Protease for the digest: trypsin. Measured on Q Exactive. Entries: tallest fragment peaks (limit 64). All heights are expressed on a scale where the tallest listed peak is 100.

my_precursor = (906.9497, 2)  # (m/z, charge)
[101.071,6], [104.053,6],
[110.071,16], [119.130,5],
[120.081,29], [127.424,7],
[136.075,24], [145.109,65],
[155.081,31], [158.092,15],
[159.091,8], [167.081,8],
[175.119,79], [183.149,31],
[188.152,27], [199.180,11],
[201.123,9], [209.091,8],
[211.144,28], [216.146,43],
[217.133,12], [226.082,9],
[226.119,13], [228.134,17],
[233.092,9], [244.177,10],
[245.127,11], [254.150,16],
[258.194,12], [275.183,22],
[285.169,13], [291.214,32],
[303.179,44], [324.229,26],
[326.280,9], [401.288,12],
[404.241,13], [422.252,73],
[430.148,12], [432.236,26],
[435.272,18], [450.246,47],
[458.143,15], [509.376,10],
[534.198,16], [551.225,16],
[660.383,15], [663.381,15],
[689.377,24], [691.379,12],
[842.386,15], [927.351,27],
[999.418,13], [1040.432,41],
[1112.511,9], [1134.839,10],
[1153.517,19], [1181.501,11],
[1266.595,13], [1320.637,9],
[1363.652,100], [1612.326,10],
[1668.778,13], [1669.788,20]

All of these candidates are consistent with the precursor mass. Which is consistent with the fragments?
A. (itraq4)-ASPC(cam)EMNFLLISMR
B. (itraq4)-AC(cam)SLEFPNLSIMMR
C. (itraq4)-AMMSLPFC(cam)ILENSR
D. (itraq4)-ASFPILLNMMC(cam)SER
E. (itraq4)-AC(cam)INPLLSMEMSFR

It is D, (itraq4)-ASFPILLNMMC(cam)SER. Matched b and y ions per candidate: 3 for A, 2 for B, 2 for C, 11 for D and 2 for E.

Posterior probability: 0.99
Marked peaks: 175.119 is y1; 551.225 is y4; 927.351 is y7; 1040.432 is y8; 1153.517 is y9; 1266.595 is y10; 1363.652 is y11; 216.146 is b1; 303.179 is b2; 450.246 is b3; 660.383 is b5; 158.092 is y1-NH3; 534.198 is y4-NH3; 285.169 is b2-H2O; 432.236 is b3-H2O; 188.152 is a1; 275.183 is a2; 422.252 is a3; 183.149 is PI-CO internal; 211.144 is PI internal; 217.133 is FP-CO internal; 228.134 is LN internal; 245.127 is FP internal; 324.229 is PIL internal; 104.053 is imm(M); 120.081 is imm(F); 145.109 is tag ion